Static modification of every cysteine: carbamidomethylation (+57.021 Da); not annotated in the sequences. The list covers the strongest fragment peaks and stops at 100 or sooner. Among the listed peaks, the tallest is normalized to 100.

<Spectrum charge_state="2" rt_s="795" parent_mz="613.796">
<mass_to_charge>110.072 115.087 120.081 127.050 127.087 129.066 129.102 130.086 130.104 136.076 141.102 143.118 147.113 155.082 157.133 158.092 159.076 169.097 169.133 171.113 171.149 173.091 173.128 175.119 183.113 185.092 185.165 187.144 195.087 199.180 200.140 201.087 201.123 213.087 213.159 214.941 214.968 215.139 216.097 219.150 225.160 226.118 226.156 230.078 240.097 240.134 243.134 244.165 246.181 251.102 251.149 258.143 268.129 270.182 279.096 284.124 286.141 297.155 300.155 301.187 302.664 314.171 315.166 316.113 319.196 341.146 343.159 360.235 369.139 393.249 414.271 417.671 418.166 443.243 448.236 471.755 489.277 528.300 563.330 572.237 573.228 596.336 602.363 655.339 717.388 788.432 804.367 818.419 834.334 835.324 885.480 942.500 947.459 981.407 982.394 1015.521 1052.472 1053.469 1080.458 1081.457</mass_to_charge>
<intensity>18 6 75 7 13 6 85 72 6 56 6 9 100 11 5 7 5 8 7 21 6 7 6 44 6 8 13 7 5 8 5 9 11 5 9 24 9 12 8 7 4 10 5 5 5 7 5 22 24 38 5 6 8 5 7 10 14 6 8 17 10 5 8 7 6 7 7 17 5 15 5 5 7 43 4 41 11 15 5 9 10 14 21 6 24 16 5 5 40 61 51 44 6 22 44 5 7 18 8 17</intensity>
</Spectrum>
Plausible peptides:
1. GDRQDFDFVK, 90%
Modified residues: none; Chemical formula: C54H79N15O18; Cleavages seen: 4 of 9; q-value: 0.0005; Protein: NAD-dependent epimerase/dehydratase domain-containing protein (LOC100821428, I1IIN2); Precursor neutral mass: 1225.577 Da; Order taken from the database: G1-D5, F6-D7
Assigned peaks:
- y1, 147.113
- y1-H2O, 129.102
- imm(F), 120.081
- y1-NH3, 130.086
- b7, 834.334
- y2, 246.181
- b8, 981.407
- y3, 393.249
- b5, 572.237
- b9, 1080.458
- a9, 1052.472
- y1-H2O isotope, 130.104
- y5, 655.339
- b7 2+, 417.671

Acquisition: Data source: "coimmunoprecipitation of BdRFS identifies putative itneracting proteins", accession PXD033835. The sample under study is from Brachypodium distachyon. Conditions of this sample: material: leaf; health: healthy; extract: co-immunoprecipitation eluate, in-gel trypsin digest. Digestion was done with trypsin. Spectra from Q Exactive HF, fragmentation method HCD.